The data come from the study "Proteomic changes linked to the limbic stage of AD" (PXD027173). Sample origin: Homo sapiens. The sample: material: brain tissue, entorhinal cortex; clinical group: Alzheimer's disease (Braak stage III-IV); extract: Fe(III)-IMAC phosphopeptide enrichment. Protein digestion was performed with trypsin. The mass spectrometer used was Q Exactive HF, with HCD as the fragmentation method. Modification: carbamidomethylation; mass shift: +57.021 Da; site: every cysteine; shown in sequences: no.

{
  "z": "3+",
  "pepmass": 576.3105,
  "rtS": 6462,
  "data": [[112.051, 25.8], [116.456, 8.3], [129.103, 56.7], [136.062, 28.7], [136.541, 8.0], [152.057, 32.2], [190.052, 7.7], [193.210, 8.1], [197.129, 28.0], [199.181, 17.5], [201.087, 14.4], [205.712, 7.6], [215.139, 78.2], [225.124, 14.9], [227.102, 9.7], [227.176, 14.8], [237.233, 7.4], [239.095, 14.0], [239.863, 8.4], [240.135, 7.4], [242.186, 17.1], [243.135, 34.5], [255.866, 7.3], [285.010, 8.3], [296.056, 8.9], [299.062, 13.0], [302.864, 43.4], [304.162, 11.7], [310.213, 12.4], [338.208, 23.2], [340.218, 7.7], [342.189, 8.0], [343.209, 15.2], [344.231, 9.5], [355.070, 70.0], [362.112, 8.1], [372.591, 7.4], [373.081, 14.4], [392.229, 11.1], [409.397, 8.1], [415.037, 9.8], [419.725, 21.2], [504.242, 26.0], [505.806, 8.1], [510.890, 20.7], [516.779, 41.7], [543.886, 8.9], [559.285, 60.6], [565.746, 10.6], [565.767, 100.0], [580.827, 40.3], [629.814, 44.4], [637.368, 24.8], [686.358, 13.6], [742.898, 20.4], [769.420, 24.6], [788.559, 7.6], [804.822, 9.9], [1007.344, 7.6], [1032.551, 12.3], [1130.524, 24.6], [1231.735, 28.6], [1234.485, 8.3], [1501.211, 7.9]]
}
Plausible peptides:
1. ELILKPPS(ph)PISEAPR (firm)
Elemental formula: C75H128N19O25P | Cleavages seen: 7 of 14 | Protein: Stathmin-2 (STMN2, Q93045) | Residues: 55-69 | Organism: Homo sapiens | Neutral mass: 1725.910 Da | Residues whose order the peaks leave open: E1-L2, P6-S8, P9-I10, S11-E12, A13-R15
Assigned peaks: y10++ at 565.767, a2 at 215.139, y5 at 559.285, y11++ at 629.814, y10-H3PO4++ at 516.779, y11-H3PO4++ at 580.827, b2 at 243.135, y12-H3PO4++ at 637.368, y10 at 1130.524, y7 at 769.420, b3-H2O at 338.208, y8-H3PO4++ at 419.725, y13++ at 742.898, int(LI-CO) at 199.181, int(LK) at 242.186, y3 at 343.209, b2-H2O at 225.124, int(LI) at 227.176, int(EA) at 201.087, y12++ at 686.358, y10-H3PO4 at 1032.551, int(PPS(ph)) at 362.112